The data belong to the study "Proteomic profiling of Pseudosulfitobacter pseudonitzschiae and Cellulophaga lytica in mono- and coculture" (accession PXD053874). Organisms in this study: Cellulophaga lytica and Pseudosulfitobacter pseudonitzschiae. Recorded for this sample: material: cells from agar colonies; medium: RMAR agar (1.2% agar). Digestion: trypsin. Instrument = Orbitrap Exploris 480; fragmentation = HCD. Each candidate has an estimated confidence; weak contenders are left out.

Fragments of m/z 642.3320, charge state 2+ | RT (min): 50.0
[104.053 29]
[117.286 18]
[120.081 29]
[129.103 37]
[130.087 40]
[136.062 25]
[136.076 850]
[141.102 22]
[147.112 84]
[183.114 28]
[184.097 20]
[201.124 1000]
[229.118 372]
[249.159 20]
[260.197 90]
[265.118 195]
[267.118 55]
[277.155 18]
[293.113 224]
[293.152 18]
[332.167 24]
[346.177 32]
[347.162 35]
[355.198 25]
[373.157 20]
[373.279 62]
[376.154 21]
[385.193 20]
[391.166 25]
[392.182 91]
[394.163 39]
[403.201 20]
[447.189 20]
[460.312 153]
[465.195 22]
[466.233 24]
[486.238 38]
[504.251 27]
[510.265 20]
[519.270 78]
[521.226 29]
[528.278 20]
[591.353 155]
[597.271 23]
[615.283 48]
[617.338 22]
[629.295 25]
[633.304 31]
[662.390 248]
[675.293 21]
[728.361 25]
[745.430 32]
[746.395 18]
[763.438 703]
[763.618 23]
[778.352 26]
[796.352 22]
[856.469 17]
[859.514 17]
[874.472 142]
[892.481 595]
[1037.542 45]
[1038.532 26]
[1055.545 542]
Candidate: DLYETAMSLLK - 99%
Mods: none | Chemical formula: C57H94N12O19S | Calculated mass: 1282.6479 Da | Error: +1.2 ppm | Explained intensity: 88% | Bond coverage: 9 of 10 | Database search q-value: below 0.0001 | Neutral mass: 1282.649 Da | Residues whose order the peaks leave open: D1-L2
Fragment annotation:
201.124  a2
136.076  imm Y
763.438  y7
892.481  y8
1055.545  y9
229.118  b2
662.390  y6
293.113  internal YE
265.118  internal YE-CO
591.353  y5
460.312  y4
874.472  y8-H2O
392.182  b3
260.197  y2
147.112  y1
519.270  y9-H2O^2
373.279  y3
1037.542  y9-H2O
130.087  y1-NH3
394.163  internal YET
129.103  y1-H2O
745.430  y7-H2O
104.053  imm M
521.226  b4
391.166  internal TAMS
465.195  internal YETA
675.293  b6-H2O
249.159  internal LY-CO
403.201  internal AMSL
528.278  y9^2
277.155  internal LY